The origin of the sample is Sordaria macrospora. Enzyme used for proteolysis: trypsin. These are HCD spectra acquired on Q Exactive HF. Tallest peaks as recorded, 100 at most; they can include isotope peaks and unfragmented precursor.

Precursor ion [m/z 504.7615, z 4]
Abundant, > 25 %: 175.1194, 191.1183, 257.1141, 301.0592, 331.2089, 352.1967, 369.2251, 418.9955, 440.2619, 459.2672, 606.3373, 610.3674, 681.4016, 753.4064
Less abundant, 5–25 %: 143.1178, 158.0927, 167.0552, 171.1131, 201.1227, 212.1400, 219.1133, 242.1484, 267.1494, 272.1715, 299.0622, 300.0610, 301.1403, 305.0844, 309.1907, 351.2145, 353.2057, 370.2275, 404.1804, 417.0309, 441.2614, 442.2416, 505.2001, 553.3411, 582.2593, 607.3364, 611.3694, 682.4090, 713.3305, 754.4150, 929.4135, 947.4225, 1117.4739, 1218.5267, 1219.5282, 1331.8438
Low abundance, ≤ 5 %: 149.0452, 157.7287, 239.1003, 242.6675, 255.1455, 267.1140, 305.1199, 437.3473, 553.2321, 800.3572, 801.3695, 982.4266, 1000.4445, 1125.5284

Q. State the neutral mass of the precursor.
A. In daltons, 2015.017, from (m/z − 1.00728) × 4.

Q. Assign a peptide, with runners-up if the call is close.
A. AFDLEHSFTSTVAGLAPPR (prob. 0.99)

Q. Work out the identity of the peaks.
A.
- 369.2251: y3
- 440.2619: y4
- 175.1194: y1
- 610.3674: y6
- 191.1183: a2
- 352.1967: y3-NH3
- 681.4016: y7
- 272.1715: y2
- 441.2614: y4 M+1
- 158.0927: y1-NH3
- 143.1178: int VA-CO
- 553.3411: y5
- 370.2275: y3 M+1
- 611.3694: y6 M+1
- 351.2145: y3-H2O
- 201.1227: int TV
- 219.1133: b2
- 242.1484: int AGL
- 682.4090: y7 M+1
- 171.1131: int VA
- 947.4225: b8
- 929.4135: b8-H2O
- 713.3305: b6
- 800.3572: b7
- 255.1455: y2-NH3

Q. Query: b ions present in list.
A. b2, b6, b7 and b8.